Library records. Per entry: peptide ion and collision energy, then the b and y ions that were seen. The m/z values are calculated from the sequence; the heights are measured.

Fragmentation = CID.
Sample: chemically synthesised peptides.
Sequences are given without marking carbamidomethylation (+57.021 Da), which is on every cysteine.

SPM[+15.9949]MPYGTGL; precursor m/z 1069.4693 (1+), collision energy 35
463.1680 : 7 [b4]
510.2558 : 1 [y5]
560.2207 : 2 [b5]
607.3086 : 100 [y6]
723.2841 : 16 [b6]
738.3491 : 23 [y7]
780.3055 : 7 [b7]
881.3532 : 23 [b8]
885.3845 : 14 [y8]
938.3746 : 6 [b9]
982.4373 : 4 [y9]

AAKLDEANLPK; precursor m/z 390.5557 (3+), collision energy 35
143.0815 : 6 [b2]
147.1128 : 3 [y1]
236.1499 : 11 [y4^2]
244.1656 : 11 [y2]
250.1474 : 7 [b5^2]
271.1765 : 6 [b3]
314.6687 : 12 [b6^2]
336.1898 : 10 [y6^2]
350.1872 : 18 [b7^2]
357.2496 : 15 [y3]
407.2087 : 5 [b8^2]
450.2453 : 3 [y8^2]
463.7507 : 10 [b9^2]
471.2926 : 42 [y4]
499.2875 : 12 [b5]
512.2771 : 5 [b10^2]
514.2928 : 30 [y9^2]
542.3297 : 100 [y5]
549.8113 : 19 [y10^2]
628.3301 : 12 [b6]
671.3723 : 2 [y6]
699.3672 : 3 [b7]
813.4101 : 3 [b8]

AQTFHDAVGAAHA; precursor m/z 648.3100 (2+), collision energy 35
200.1030 : 3 [b2]
227.1139 : 13 [y2]
263.1426 : 3 [y6^2]
298.1510 : 8 [y3]
298.6612 : 1 [y7^2]
301.1506 : 7 [b3]
369.1881 : 2 [y4]
386.1747 : 2 [b7^2]
424.7041 : 16 [y9^2]
426.2096 : 26 [y5]
435.7089 : 2 [b8^2]
448.2191 : 2 [b4]
464.2196 : 3 [b9^2]
498.2383 : 6 [y10^2]
499.7382 : 4 [b10^2]
525.2780 : 15 [y6]
535.2567 : 3 [b11^2]
548.7621 : 31 [y11^2]
585.2780 : 18 [b5]
596.3151 : 21 [y7]
603.7861 : 100 [b12^2]
612.7914 : 25 [y12^2]
700.3049 : 17 [b6]
711.3420 : 27 [y8]
771.3420 : 11 [b7]
848.4009 : 43 [y9]
870.4105 : 27 [b8]
927.4319 : 7 [b9]
995.4694 : 16 [y10]
998.4690 : 22 [b10]
1069.5061 : 65 [b11]
1096.5171 : 22 [y11]

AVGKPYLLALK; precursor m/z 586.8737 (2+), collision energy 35
260.1969 : 2 [y2]
331.2340 : 3 [y3]
356.2292 : 2 [b4]
409.2627 : 4 [y7^2]
444.3181 : 2 [y4]
457.2789 : 1 [b9^2]
473.3102 : 3 [y8^2]
501.8210 : 13 [y9^2]
551.3552 : 6 [y10^2]
557.4021 : 1 [y5]
720.4655 : 2 [y6]
729.4294 : 2 [b7]
817.5182 : 100 [y7]
842.5134 : 4 [b8]
913.5505 : 9 [b9]
1002.6346 : 16 [y9]
1026.6346 : 8 [b10]

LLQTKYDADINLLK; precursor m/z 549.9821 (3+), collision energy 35
227.1754 : 9 [b2]
355.2340 : 2 [b3]
487.3239 : 2 [y4]
596.8323 : 2 [y10^2]
600.4079 : 2 [y5]
647.3561 : 11 [y11^2]
694.8746 : 4 [b12^2]
711.3854 : 100 [y12^2]
715.4349 : 4 [y6]
767.9274 : 5 [y13^2]
786.4720 : 2 [y7]

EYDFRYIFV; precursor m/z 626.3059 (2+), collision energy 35
265.1547 : 100 [y2]
293.1132 : 2 [b2]
378.2387 : 2 [y3]
408.1401 : 1 [b3]
480.2529 : 5 [y7^2]
494.2322 : 7 [b7^2]
541.3021 : 11 [y4]
555.2086 : 4 [b4]
561.7845 : 2 [y8^2]
567.7664 : 69 [b8^2]
697.4032 : 7 [y5]
711.3097 : 5 [b5]
844.4716 : 5 [y6]
874.3730 : 4 [b6]
959.4985 : 12 [y7]
987.4570 : 82 [b7]
1134.5255 : 7 [b8]

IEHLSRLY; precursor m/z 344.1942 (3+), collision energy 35
182.0812 : 6 [y1]
190.6001 : 3 [b3^2]
243.1339 : 2 [b2]
247.1421 : 2 [b4^2]
295.1652 : 2 [y2]
326.1949 : 25 [y5^2]
368.7086 : 7 [b6^2]
380.1928 : 13 [b3]
394.7243 : 13 [y6^2]
425.2507 : 7 [b7^2]
451.2664 : 37 [y3]
459.2456 : 100 [y7^2]
538.2984 : 13 [y4]
651.3824 : 7 [y5]

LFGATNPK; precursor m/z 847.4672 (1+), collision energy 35
244.1656 : 7 [y2]
261.1598 : 1 [b2]
318.1812 : 4 [b3]
358.2085 : 24 [y3]
389.2183 : 10 [b4]
459.2562 : 23 [y4]
490.2660 : 5 [b5]
530.2933 : 8 [y5]
587.3148 : 100 [y6]
604.3090 : 48 [b6]
701.3617 : 16 [b7]
734.3832 : 11 [y7]

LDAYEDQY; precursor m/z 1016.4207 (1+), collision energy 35
300.1554 : 2 [b3]
310.1397 : 1 [y2]
425.1667 : 4 [y3]
463.2187 : 4 [b4]
554.2093 : 11 [y4]
592.2613 : 22 [b5]
707.2883 : 36 [b6]
717.2726 : 17 [y5]
788.3098 : 11 [y6]
835.3469 : 100 [b7]